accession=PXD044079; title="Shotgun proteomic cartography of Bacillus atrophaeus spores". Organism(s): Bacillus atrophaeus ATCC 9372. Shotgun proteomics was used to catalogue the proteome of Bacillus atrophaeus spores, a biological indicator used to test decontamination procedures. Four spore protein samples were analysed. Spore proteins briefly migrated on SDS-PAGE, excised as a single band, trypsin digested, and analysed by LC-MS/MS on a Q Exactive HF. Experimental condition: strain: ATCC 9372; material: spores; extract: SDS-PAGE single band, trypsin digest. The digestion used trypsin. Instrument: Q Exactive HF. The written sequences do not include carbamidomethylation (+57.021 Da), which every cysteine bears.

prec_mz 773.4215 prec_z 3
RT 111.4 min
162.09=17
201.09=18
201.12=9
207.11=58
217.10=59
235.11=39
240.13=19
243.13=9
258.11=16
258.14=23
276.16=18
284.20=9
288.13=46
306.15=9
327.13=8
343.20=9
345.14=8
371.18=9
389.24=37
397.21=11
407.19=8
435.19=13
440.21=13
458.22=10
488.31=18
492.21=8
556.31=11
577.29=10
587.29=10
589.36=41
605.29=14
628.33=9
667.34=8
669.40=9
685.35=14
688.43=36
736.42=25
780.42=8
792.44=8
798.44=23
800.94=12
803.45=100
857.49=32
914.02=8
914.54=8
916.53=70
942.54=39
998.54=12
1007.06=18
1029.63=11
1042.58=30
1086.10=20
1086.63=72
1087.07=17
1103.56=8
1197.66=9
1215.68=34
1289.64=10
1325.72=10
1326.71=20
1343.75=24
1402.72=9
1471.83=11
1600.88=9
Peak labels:
276.16 → y(2)
389.24 → y(3)
488.31 → y(4)
589.36 → y(5)
688.43 → y(6)
803.45 → y(7)
916.53 → y(8)
1029.63 → y(9)
1086.63 → y(10)
1215.68 → y(11)
1343.75 → y(12)
1471.83 → y(13)
736.42 → y(13) 2+
1600.88 → y(14)
800.94 → y(14) 2+
857.49 → y(15) 2+
914.02 → y(16) 2+
942.54 → y(17) 2+
1007.06 → y(18) 2+
1042.58 → y(19) 2+
1086.10 → y(20) 2+
235.11 → b(2)
306.15 → b(3)
435.19 → b(4)
492.21 → b(5)
605.29 → b(6)
1103.56 → b(10)
1289.64 → b(12)
1402.72 → b(13)
258.14 → y(2)-H2O
1197.66 → y(11)-H2O
1325.72 → y(12)-H2O
1326.71 → y(12)-NH3
792.44 → y(14)-NH3 2+
998.54 → y(18)-NH3 2+
217.10 → b(2)-H2O
288.13 → b(3)-H2O
587.29 → b(6)-H2O
207.11 → a(2)
407.19 → a(4)
577.29 → a(6)
201.09 → internal-AE
201.12 → internal-VT
243.13 → internal-IE
258.11 → internal-QE
284.20 → internal-GII
345.14 → internal-SAEG
Top candidate: FSAEGIIEKQEGLIDVTVLEK
Match probability: 99%
Other possibilities: -
Error: +0.4 ppm; Share of listed intensity explained: 85%; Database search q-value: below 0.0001; Source protein: Monooxygenase (BATR1942_01160, A0ABN3Z619); Organism: Bacillus atrophaeus; Observed mass: 2317.243 Da